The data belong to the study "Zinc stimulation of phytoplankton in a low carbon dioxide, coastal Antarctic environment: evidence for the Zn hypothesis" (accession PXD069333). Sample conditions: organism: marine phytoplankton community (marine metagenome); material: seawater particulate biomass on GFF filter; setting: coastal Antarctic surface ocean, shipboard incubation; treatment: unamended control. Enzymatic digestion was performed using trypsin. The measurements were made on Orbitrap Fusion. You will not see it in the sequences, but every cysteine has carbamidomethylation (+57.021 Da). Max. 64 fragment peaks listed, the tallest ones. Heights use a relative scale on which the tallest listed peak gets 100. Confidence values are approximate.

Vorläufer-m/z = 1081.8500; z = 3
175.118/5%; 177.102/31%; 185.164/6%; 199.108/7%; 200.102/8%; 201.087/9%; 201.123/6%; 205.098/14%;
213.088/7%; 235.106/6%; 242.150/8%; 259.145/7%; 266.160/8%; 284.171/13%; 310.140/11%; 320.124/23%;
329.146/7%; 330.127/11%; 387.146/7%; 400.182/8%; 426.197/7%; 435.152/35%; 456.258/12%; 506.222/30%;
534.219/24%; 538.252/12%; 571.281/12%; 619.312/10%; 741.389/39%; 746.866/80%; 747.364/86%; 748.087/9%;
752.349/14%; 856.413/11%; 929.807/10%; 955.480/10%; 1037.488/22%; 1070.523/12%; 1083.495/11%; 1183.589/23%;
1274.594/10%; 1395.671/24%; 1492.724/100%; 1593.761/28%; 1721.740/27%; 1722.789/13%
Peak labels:
- a2, 177.10
- int(TP), 199.11
- int(AQ), 200.10
- int(AE), 201.09
- b2, 205.10
- int(PD), 213.09
- int(YA), 235.11
- int(ALG), 242.15
- y2-H2O, 266.16
- y2, 284.17
- int(PPD), 310.14
- b3, 320.12
- int(EAQ), 329.15
- int(DDV), 330.13
- int(AEAQ), 400.18
- b4, 435.15
- y4, 456.26
- a5, 506.22
- b5, 534.22
- int(PPDLD), 538.25
- y5, 571.28
- y7, 741.39
- y14²⁺, 746.87
- y14²⁺+i, 747.36
- y8, 856.41
- y9, 955.48
- y10, 1070.52
- y11, 1183.59
- y13, 1395.67
- y14, 1492.72
- y15, 1593.76
- y16, 1722.79
Rank 1: GFDDVLAEAQALGYAETPPDLDVDGIDTAHK (prob. 99%)
Chemical formula: C142H215N35O52
Share of listed intensity explained: 83%
Backbone bonds with an ion: 16 of 30
Order not shown by the fragments: G1-F2, L6-A15, P19-D20, G25-I26, T28-A29, H30-K31